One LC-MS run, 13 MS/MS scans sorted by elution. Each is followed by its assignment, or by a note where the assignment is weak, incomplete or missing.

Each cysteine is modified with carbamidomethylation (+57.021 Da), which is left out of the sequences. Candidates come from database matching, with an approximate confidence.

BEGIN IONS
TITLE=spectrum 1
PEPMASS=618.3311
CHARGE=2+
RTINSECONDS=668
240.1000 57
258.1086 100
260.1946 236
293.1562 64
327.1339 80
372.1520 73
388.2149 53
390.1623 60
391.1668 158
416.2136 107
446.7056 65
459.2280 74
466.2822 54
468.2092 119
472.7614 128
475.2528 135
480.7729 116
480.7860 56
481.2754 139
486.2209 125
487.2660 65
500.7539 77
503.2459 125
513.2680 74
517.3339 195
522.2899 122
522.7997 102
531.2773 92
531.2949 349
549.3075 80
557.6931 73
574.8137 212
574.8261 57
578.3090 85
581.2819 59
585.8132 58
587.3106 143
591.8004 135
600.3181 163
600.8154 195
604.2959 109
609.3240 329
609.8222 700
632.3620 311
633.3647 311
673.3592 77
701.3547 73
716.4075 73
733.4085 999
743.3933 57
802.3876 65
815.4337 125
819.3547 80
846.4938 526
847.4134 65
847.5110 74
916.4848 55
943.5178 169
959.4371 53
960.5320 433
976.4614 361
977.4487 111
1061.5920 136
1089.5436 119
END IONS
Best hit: unassigned

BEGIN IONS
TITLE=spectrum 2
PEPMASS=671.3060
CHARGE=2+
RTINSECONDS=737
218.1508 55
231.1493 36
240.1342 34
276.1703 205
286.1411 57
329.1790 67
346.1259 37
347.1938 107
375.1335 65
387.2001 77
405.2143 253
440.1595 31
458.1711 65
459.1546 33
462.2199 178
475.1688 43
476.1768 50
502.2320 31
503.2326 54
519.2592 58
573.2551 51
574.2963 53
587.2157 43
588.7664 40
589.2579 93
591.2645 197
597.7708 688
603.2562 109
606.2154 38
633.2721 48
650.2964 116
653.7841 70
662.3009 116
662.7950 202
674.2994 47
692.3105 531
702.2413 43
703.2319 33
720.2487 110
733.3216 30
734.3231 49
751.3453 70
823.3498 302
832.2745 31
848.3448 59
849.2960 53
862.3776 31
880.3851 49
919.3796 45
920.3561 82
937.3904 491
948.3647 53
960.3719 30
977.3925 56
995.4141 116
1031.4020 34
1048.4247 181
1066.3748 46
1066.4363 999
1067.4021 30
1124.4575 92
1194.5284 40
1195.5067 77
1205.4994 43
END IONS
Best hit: FKP(ox)NM(ox)TEDEAK
Confidence in the match: 0.75
Peak annotations: 218.1508: y2, 276.1703: b2, 329.1790: y3-H2O, 346.1259: int. TED, 347.1938: y3, 375.1335: int. P(ox)NM(ox), 462.2199: y4, 475.1688: int. TEDE, 503.2326: int. KP(ox)NM(ox), 573.2551: y5-H2O, 588.7664: y10-H2O^2+, 589.2579: y10-NH3^2+, 591.2645: y5, 597.7708: y10^2+, 633.2721: b5-NH3, 650.2964: b5, 662.3009: p-H2O^2+, 662.7950: p-NH3^2+, 674.2994: y6-H2O, 692.3105: y6, 720.2487: int. P(ox)NM(ox)TED, 734.3231: b6-NH3, 751.3453: b6, 862.3776: b7-H2O, 880.3851: b7, 977.3925: b8-H2O, 995.4141: b8, 1048.4247: y9-H2O, 1066.4363: y9, 1124.4575: b9, 1194.5284: y10, 1195.5067: b10

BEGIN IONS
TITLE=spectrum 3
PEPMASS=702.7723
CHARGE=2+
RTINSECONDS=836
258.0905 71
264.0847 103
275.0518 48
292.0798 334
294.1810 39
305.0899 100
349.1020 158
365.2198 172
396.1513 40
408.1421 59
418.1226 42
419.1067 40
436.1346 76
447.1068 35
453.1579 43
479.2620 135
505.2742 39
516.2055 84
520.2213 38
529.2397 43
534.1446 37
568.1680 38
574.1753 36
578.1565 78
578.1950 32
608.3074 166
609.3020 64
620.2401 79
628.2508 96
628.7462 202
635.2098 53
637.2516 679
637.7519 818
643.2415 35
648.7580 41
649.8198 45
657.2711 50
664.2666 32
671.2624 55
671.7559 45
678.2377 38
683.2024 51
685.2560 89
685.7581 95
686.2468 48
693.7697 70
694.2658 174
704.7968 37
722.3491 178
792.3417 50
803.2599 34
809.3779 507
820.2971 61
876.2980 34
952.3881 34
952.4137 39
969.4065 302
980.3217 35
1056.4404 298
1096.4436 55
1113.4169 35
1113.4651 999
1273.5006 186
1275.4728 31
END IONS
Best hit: MCGSCSNENAFK
Confidence in the match: 0.99
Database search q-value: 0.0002
Peak annotations: 264.0847: a2, 292.0798: b2, 294.1810: y2, 305.0899: int. CGS, 349.1020: b3, 365.2198: y3, 418.1226: b4-H2O, 436.1346: b4, 479.2620: y4, 520.2213: y9-NH3^2+, 578.1565: b5-H2O, 608.3074: y5, 628.2508: y11-H2O^2+, 628.7462: y11-NH3^2+, 637.2516: y11^2+, 637.7519: y11^2+ isotope, 683.2024: b6, 693.7697: p-H2O^2+, 694.2658: p-NH3^2+, 722.3491: y6, 792.3417: y7-NH3, 809.3779: y7, 952.3881: y8-NH3, 969.4065: y8, 1056.4404: y9, 1096.4436: y10-NH3, 1113.4651: y10, 1273.5006: y11

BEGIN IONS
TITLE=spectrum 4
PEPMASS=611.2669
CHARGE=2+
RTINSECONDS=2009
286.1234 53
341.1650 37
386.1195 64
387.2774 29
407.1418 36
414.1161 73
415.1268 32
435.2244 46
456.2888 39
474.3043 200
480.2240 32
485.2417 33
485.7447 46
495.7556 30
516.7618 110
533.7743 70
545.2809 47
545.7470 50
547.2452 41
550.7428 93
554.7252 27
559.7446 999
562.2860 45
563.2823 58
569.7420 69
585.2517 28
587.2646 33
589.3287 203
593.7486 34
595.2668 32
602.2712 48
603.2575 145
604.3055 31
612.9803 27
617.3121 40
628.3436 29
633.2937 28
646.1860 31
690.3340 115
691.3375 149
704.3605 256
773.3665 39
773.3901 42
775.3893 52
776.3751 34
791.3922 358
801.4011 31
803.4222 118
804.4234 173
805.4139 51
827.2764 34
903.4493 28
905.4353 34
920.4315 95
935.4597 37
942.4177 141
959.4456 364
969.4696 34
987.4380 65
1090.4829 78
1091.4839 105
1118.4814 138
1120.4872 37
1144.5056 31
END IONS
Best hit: MMGE(-h2o)SDDSLVR
Confidence in the match: 0.35
Could also be: MMGE(-h2o)SDDSIVR - 0.35
Peak annotations for the first candidate: 387.2774: y3, 456.2888: y4-H2O, 474.3043: y4, 480.2240: y9^2+, 545.7470: y10^2+, 589.3287: y5, 704.3605: y6, 773.3901: y7-H2O, 791.3922: y7, 942.4177: y9-NH3, 959.4456: y9, 1090.4829: y10, 1091.4839: y10 isotope

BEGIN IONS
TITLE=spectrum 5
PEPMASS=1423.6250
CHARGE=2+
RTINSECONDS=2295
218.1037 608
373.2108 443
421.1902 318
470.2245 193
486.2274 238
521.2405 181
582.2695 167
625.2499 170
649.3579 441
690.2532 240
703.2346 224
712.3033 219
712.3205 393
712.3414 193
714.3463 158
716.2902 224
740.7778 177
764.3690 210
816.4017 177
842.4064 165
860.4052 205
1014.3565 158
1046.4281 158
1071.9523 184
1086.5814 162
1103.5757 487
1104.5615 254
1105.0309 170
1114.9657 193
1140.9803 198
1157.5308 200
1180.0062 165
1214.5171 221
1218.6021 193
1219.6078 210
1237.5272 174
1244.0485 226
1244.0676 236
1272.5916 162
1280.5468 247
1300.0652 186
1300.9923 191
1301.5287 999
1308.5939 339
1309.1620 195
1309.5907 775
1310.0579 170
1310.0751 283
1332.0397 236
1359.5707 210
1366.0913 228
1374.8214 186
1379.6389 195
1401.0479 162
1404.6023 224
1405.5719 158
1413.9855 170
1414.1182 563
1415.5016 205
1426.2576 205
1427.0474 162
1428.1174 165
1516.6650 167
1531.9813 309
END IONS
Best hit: NDQKPEPIDEDDDDDPNKDIYEPK with an M+2 precursor
Confidence in the match: 0.80
Peak annotations: 373.2108: y3, 486.2274: b4, 649.3579: y5, 712.3205: b6, 764.3690: y6, 1103.5757: y9, 1180.0062: y20^2+, 1218.6021: y10, 1219.6078: y10 isotope, 1244.0485: y21^2+, 1414.1182: p-NH3^2+

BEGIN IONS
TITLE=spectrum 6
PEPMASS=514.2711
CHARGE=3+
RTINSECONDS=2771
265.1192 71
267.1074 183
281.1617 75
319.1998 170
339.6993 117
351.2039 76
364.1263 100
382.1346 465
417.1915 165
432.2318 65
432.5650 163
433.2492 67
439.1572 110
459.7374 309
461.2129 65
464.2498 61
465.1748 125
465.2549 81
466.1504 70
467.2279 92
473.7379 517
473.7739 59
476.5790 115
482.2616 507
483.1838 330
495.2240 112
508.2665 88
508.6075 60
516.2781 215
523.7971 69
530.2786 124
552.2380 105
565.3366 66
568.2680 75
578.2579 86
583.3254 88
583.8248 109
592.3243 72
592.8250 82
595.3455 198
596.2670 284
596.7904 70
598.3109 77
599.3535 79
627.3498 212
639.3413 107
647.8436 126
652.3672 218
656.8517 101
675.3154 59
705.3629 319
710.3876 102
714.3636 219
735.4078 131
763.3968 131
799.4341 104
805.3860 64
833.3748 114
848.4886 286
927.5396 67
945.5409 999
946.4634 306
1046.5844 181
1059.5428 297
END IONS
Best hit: LDEHTPLT(-h2o)GLYTAK
Confidence in the match: 0.90
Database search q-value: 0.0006
Peak annotations: 265.1192: int. YT, 267.1074: int. EH, 319.1998: y3, 351.2039: int. PLT(-h2o)G, 364.1263: int. DEH-H2O, 382.1346: int. DEH, 464.2498: y4-H2O, 467.2279: a4, 473.7379: b9^2+, 476.5790: y13^3+, 482.2616: y4, 483.1838: int. DEHT, 495.2240: b4, 508.2665: p-H2O^3+, 523.7971: y10^2+, 530.2786: b10^2+, 578.2579: b5-H2O, 583.3254: y11-H2O^2+, 583.8248: y11-H2O^2+ isotope, 592.3243: y11^2+, 592.8250: y11^2+ isotope, 595.3455: y5, 596.2670: b5, 627.3498: int. PLT(-h2o)GLY, 647.8436: y12-H2O^2+, 652.3672: y6, 656.8517: y12^2+, 675.3154: b6-H2O, 705.3629: y13-H2O^2+, 714.3636: y13^2+, 735.4078: y7, 848.4886: y8, 927.5396: y9-H2O, 945.5409: y9, 946.4634: b9, 1046.5844: y10, 1059.5428: b10

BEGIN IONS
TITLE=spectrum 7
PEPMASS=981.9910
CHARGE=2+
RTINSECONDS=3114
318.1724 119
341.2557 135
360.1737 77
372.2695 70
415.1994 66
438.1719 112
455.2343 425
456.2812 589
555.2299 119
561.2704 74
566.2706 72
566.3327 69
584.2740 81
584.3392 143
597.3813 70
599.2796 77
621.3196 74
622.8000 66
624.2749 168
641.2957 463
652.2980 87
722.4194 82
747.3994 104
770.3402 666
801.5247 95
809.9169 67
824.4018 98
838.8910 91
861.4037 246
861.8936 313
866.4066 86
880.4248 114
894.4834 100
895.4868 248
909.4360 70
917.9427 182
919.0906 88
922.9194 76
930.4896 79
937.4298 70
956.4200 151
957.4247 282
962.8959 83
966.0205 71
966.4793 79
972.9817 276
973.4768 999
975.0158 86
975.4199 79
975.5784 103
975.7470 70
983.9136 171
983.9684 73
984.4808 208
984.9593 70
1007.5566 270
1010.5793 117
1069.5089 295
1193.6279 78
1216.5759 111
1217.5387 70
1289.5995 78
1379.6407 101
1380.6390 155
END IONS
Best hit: KLVN(deam)QYFLWEGEHNGK
Confidence in the match: 0.95
Could also be: KLVNQ(deam)YFLWEGEHNGK - 0.05
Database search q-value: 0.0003
Peak annotations for the first candidate: 318.1724: y3, 341.2557: b3, 438.1719: int. GEHN, 455.2343: y4, 456.2812: b4, 566.2706: y5-H2O, 566.3327: b5-H2O, 584.2740: y5, 584.3392: b5, 624.2749: y6-NH3, 641.2957: y6, 747.3994: b6, 770.3402: y7, 861.4037: y14^2+, 880.4248: b14^2+, 894.4834: b7, 909.4360: y15-NH3^2+, 917.9427: y15^2+, 956.4200: y8, 972.9817: p-H2O^2+, 973.4768: p-NH3^2+, 1007.5566: b8, 1069.5089: y9, 1193.6279: b9, 1216.5759: y10, 1379.6407: y11, 1380.6390: y11 isotope

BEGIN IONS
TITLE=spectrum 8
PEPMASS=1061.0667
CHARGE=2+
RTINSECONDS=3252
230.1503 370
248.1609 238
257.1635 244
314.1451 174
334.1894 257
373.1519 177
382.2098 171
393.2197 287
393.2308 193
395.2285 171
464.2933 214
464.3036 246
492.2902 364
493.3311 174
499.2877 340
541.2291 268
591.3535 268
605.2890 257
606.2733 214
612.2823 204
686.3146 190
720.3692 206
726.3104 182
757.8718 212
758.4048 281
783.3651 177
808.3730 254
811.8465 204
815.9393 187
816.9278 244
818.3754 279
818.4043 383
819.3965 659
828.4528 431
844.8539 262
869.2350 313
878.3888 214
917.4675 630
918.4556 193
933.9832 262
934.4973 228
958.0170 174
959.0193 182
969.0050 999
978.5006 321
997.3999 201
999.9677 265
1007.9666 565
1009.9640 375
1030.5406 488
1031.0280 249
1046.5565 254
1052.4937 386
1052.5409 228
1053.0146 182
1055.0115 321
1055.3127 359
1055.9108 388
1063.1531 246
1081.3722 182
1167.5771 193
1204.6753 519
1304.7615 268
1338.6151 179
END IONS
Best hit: ALAHVGSN(deam)QVLIVGGVGCNVR
Confidence in the match: 0.60
Could also be: ALAHVGSNQ(deam)VLIVGGVGCNVR - 0.20
Peak annotations for the first candidate: 257.1635: y2-NH3, 393.2197: b4, 492.2902: b5, 605.2890: y5, 818.4043: y8, 917.4675: y9, 969.0050: y19^2+, 978.5006: b10, 1030.5406: y10, 1052.5409: p-NH3^2+, 1204.6753: b12

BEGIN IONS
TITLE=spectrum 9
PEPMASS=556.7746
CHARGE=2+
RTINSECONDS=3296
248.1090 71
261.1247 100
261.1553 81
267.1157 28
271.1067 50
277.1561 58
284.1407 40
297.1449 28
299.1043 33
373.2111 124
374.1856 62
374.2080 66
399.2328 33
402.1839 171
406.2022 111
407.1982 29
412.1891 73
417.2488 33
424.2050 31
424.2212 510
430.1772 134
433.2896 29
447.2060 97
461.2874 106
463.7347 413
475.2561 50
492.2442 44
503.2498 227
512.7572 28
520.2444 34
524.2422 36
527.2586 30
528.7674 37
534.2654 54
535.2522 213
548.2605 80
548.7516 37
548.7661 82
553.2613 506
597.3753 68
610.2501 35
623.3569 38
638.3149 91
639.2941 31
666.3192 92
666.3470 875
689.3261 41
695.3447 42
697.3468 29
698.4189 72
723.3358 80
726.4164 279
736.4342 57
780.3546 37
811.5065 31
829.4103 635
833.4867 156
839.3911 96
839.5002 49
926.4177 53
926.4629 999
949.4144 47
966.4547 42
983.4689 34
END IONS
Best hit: WPYIEYGGK
Confidence in the match: 0.99
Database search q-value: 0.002
Peak annotations: 261.1247: int. PY, 261.1553: y3, 277.1561: int. YI, 284.1407: b2, 374.2080: int. PYI, 406.2022: y7-H2O^2+, 407.1982: y4-NH3, 424.2212: y4, 447.2060: b3, 463.7347: y8^2+, 503.2498: int. PYIE, 535.2522: y5-H2O, 548.2605: p-NH3^2+, 548.7661: p-NH3^2+ isotope, 553.2613: y5, 666.3192: int. PYIEY, 666.3470: y6, 689.3261: b5, 723.3358: int. PYIEYG, 829.4103: y7, 926.4629: y8, 966.4547: b8

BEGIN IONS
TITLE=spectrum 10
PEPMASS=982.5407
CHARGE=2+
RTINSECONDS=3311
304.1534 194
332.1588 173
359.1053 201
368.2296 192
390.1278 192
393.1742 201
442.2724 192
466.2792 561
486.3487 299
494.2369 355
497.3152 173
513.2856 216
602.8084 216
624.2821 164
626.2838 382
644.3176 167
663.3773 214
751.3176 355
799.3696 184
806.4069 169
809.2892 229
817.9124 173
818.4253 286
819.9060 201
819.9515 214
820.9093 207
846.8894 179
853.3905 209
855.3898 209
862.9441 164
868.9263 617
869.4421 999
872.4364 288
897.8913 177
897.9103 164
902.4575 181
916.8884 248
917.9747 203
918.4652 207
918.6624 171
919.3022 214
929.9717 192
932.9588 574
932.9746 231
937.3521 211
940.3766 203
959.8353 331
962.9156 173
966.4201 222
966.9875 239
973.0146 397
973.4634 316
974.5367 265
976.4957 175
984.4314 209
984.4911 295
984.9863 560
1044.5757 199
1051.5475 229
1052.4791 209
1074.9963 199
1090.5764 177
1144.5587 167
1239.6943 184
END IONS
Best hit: KLSHQYDAFLASDVVIR with an M+2 precursor
Confidence in the match: 0.20
Could also be: ISETNVQSRTKVETIEK with an M+2 precursor - 0.10
Peak annotations for the first candidate: 466.2792: b4, 486.3487: y4, 855.3898: b7-NH3, 872.4364: b7, 973.0146: p-NH3^2+

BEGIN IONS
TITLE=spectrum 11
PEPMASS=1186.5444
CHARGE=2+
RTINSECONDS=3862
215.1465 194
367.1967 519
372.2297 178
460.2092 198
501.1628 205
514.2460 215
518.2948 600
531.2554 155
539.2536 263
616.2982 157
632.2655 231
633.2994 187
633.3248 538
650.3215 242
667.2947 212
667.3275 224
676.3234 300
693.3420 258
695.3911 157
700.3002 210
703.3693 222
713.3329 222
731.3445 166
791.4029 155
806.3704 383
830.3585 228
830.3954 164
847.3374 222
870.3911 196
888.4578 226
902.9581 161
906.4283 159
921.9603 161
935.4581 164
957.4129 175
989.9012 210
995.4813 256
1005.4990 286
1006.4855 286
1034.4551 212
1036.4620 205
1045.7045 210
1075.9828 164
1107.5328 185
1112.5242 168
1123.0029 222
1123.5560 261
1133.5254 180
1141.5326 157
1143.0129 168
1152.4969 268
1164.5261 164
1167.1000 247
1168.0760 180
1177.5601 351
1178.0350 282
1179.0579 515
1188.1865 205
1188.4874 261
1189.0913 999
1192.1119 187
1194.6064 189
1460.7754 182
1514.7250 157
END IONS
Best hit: KFLEDGDTVTM(ox)TGFYQGNGFK with an M+1 precursor
Confidence in the match: 0.50
Could also be: KFLEDGDTVTM(ox)TGFYQGN(deam)GFK - 0.05
Peak annotations for the first candidate: 372.2297: b3-NH3, 518.2948: b4, 616.2982: b5-NH3, 633.2994: y6-NH3, 633.3248: b5, 650.3215: y6, 906.4283: b8, 1005.4990: b9

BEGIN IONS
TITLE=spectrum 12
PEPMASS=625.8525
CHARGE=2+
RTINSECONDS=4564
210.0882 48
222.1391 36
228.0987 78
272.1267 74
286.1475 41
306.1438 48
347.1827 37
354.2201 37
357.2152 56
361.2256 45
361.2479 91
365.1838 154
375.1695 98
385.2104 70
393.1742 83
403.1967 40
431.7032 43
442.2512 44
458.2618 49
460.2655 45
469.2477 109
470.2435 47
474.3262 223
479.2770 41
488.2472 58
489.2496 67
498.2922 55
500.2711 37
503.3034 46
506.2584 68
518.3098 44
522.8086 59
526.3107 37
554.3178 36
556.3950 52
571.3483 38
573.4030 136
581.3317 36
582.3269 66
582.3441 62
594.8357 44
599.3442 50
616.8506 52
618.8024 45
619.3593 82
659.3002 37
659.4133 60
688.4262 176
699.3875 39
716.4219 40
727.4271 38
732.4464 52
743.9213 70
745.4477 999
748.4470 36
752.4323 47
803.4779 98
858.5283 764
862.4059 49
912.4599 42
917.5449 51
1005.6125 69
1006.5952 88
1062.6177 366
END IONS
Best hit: STGFLGDVLTLK
Confidence in the match: 0.99
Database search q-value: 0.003
Peak annotations: 228.0987: b3-H2O, 272.1267: int. GDV, 306.1438: int. TGF, 361.2479: y3, 365.1838: a4, 375.1695: b4-H2O, 385.2104: int. LGDV, 393.1742: b4, 474.3262: y4, 488.2472: b5-H2O, 503.3034: y9^2+, 506.2584: b5, 522.8086: y10-H2O^2+, 573.4030: y5, 582.3441: y11^2+, 616.8506: p-H2O^2+, 688.4262: y6, 727.4271: y7-H2O, 745.4477: y7, 858.5283: y8, 1005.6125: y9, 1062.6177: y10

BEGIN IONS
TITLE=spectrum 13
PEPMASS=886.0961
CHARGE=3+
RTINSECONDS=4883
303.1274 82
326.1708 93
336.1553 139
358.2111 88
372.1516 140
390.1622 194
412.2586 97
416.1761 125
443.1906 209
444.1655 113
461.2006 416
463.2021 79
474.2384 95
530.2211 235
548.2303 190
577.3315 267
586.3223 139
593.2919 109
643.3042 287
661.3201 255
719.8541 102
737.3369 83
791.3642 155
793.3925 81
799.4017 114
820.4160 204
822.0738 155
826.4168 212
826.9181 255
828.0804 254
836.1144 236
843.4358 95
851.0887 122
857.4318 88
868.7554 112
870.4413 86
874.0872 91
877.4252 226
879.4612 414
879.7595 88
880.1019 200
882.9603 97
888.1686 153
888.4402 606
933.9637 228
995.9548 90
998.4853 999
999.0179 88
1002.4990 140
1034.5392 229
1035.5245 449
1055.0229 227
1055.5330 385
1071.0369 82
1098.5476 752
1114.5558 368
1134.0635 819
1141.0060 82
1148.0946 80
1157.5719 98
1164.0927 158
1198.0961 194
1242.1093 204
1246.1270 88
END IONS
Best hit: SSSQASLEIDSLHEGIDFYSTITR
Confidence in the match: 0.90
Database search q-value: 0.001
Source protein: Heat shock protein 70 (OKA104_LOCUS55149, A0A820TQI1)
Peak annotations: 372.1516: b4-H2O, 390.1622: b4, 443.1906: b5-H2O, 461.2006: b5, 530.2211: b6-H2O, 548.2303: b6, 577.3315: y5, 643.3042: b7-H2O, 661.3201: b7, 719.8541: y12^2+, 828.0804: y22^3+, 870.4413: y7-NH3, 877.4252: y15^2+, 880.1019: p-H2O^3+, 933.9637: y16^2+, 998.4853: y17^2+, 1002.4990: y8, 1055.0229: y18^2+, 1055.5330: y18^2+ isotope, 1098.5476: y19^2+, 1134.0635: y20^2+, 1198.0961: y21^2+

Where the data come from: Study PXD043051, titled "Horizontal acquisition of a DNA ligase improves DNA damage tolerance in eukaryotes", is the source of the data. Sample source (organism): Adineta vaga. Bdelloid rotifer Adineta vaga was exposed to X-ray radiation and its soluble proteome was compared with non-irradiated animals at several times after irradiation. The aim was to find proteins induced by ionizing radiation, such as a horizontally acquired DNA ligase. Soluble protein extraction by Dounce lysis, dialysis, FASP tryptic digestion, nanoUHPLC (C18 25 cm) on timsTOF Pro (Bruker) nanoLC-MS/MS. Sample conditions: material: whole animal soluble protein extract. The proteins were cleaved with trypsin. Recorded on timsTOF Pro.